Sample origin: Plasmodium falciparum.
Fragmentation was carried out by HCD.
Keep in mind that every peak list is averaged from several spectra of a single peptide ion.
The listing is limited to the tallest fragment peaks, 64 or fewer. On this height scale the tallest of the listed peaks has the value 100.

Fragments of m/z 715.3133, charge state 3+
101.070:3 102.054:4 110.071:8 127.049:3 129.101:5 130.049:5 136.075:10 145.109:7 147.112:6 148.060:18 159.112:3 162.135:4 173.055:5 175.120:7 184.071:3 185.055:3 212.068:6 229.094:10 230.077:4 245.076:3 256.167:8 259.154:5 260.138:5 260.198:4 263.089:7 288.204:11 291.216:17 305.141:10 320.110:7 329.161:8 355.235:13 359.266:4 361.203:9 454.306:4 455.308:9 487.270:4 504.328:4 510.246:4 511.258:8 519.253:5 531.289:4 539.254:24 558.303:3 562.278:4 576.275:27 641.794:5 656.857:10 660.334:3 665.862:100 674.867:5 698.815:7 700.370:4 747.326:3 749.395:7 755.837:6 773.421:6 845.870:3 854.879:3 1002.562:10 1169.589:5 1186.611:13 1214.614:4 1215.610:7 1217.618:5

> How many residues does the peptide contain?
It has 18 residues.

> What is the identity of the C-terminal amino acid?
It is glutamate (E).

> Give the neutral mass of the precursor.
A neutral mass of 2142.918 Da follows from (m/z − 1.00728) × 3.

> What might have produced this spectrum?
(+144.10)-C(+57.02)PHPISSNNMNNQSVGDE
Confidence: firm

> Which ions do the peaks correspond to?
101.070 immonium Q | 102.054 immonium E | 110.071 immonium H | 130.049 y1-H2O | 145.109 intact tag | 148.060 y1 | 245.076 y2-H2O | 263.089 y2 | 305.141 b1 | 320.110 y3 | 510.246 b8-H2O²⁺ | 511.258 a3 | 519.253 b8²⁺ | 539.254 b3 | 576.275 b9²⁺ | 641.794 b10²⁺ | 698.815 b11²⁺ | 747.326 b12-NH3²⁺ | 749.395 b5 | 755.837 b12²⁺ | 854.879 b14-NH3²⁺